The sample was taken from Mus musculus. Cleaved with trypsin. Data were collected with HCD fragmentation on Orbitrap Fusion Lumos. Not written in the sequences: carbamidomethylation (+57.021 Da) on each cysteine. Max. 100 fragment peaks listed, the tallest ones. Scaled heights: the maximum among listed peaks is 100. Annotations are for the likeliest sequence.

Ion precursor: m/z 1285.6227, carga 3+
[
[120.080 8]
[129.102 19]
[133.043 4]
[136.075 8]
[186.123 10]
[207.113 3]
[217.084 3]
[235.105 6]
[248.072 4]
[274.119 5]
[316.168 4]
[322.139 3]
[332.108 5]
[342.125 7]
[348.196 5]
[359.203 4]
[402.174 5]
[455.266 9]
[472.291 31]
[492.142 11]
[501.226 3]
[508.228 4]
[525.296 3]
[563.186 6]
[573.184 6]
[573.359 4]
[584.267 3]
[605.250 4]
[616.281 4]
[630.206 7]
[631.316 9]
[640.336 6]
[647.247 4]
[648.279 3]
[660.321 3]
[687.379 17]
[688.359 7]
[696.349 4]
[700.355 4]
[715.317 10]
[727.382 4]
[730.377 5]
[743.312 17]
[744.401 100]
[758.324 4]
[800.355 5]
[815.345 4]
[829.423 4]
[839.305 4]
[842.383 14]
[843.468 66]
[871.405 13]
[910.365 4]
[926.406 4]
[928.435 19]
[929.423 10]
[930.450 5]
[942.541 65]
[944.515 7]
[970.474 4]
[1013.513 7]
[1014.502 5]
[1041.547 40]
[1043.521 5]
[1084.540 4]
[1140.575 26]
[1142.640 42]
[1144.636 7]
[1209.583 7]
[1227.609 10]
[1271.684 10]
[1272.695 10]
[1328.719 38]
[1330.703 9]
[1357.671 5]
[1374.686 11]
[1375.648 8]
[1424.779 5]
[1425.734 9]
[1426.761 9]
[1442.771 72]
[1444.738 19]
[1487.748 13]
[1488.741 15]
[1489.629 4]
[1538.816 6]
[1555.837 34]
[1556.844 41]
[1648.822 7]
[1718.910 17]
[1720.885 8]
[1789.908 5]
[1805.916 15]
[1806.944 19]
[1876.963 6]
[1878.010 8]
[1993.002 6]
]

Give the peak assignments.
y4 472.291, y7 687.379, y8 744.401, y9 843.468, y10 942.541, y12 1142.640, y13 1271.684, y14 1328.719, y15 1442.771, y16 1555.837, y17 1718.910, y18 1805.916, y19 1876.963, b5 525.296, b6 640.336, b7 800.355, b8 871.405, b9 928.435, b11 1140.575, b12 1227.609, b13 1374.686, b14 1487.748, y4-NH3 455.266, y8-NH3 727.382, y15-NH3 1425.734, y16-NH3 1538.816, b12-H2O 1209.583, b13-NH3 1357.671, internal GK 186.123, internal SE 217.084, internal CS 248.072, internal ASY 322.139, internal SED 332.108, internal CSED 492.142, F immonium 120.080, C(cam) immonium 133.043, Y immonium 136.075, y13 iso1 1272.695, b14 iso1 1488.741, y16 iso1 1556.844

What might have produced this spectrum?
- LGKPEDCAGIVSFLCSEDASYINGETVVVGGGTPSRL | very high, 99%

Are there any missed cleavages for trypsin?
The peptide has 1, after R36.

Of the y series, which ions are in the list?
y4, y7, y8, y9, y10, y12, y13, y14, y15, y16, y17, y18 and y19.

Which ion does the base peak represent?
Ion y8 is the peak at m/z 744.401: the last 8 residues (GGGTPSRL), charge 1+.